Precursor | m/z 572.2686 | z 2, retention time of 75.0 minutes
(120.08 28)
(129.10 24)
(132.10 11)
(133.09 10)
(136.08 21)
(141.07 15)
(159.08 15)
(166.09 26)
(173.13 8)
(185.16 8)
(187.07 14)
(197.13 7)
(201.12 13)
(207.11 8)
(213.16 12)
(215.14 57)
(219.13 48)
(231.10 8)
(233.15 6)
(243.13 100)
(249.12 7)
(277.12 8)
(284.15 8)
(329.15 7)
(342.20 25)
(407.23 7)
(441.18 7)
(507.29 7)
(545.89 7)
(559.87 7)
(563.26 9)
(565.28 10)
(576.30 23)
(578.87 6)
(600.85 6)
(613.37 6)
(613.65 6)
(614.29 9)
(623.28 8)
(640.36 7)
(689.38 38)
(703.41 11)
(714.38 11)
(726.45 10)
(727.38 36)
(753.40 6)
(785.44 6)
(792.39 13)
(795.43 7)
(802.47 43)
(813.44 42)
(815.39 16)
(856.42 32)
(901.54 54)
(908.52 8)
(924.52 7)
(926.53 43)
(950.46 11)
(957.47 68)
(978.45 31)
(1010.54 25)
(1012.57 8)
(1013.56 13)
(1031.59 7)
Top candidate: GETELREYF
Conf.: high, 99%
Other possibilities: n/a
Modified residues: none
Calculated mass: 1142.5244 Da
Precursor mass error: -1.5 ppm
Share of listed intensity explained: 28%
Cleavages seen: 6 of 8
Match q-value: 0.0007
Species: Homo sapiens
Precursor neutral mass: 1142.523 Da
Peak labels:
  120.08 immonium F
  136.08 immonium Y
  159.08 a2
  166.09 y1
  187.07 b2
  329.15 y2
  563.26 parent-H2O++
  614.29 y4
  727.38 y5
  815.39 b7
  856.42 y6
  950.46 a8
  957.47 y7
  978.45 b8

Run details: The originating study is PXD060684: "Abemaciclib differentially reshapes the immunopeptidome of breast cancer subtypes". The material is from Homo sapiens. Sample conditions: strain: CAMA-1; material: cell line; health: breast adenocarcinoma (HR+); treatment: abemaciclib. No protease digestion was performed before the peptides were measured. MS used: LTQ FT.